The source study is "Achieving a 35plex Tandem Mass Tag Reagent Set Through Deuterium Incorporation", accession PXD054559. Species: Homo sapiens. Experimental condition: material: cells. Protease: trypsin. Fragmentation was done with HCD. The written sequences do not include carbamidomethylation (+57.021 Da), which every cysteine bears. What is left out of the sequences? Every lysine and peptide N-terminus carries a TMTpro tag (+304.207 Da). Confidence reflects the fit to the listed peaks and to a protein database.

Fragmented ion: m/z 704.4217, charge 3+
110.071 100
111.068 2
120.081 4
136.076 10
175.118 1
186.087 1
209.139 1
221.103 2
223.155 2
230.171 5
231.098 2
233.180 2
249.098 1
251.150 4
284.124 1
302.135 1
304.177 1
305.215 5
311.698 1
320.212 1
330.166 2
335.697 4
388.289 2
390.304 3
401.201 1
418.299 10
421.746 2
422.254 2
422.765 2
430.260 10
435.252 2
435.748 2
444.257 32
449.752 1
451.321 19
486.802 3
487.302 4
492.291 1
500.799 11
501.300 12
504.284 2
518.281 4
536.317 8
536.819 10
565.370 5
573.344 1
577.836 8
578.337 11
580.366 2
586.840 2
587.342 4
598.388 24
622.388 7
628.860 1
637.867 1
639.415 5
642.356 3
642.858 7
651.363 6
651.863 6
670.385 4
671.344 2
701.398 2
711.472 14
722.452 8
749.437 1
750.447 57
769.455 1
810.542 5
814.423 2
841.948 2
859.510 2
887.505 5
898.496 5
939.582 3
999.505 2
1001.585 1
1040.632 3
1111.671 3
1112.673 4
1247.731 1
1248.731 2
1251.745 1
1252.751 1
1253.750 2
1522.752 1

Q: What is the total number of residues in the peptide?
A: Residues: 13.

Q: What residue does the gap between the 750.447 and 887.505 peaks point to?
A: Observed 137.058, residue mass 137.059, matched to histidine (H).

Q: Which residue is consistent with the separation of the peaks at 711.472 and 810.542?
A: That is a gap of 99.070, so it matches valine (V) (residue mass 99.068).

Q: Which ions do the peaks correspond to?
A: y1 (451.321) | y2 (598.388) | y3 (711.472) | y4 (810.542) | y5 (939.582) | y6 (1040.632) | y7 (1111.671) | b1 (418.299) | b2 (565.370) | b3 (622.388) | b4 (750.447) | b5 (887.505) | b5²⁺ (444.257) | b6²⁺ (500.799) | b7²⁺ (536.317) | b8²⁺ (586.840) | b9²⁺ (651.363) | b5-H2O²⁺ (435.252) | b5-NH3²⁺ (435.748) | b6-NH3²⁺ (492.291) | b8-H2O²⁺ (577.836) | b9-H2O²⁺ (642.356) | a1 (390.304) | a4 (722.452) | a5 (859.510) | int GQ (186.087) | int HL-CO (223.155) | int TE (231.098) | int HL (251.150) | int ATE-H2O (284.124) | int ATE (302.135) | int TEV (330.166) | int ATEV (401.201) | imm. H (110.071) | imm. F (120.081) | intact tag (305.215) | b6²⁺ iso1 (501.300) | b7²⁺ iso1 (536.819) | b8-H2O²⁺ iso1 (578.337) | b9²⁺ iso1 (651.863) | y7 iso1 (1112.673)

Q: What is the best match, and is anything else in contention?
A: LFGQHLATEVIFK
Certainty: 0.99
Lower-ranked matches: none in contention

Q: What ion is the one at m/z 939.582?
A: The peak at m/z 939.582 belongs to y5, i.e. the last 5 residues (EVIFK), charge 1+.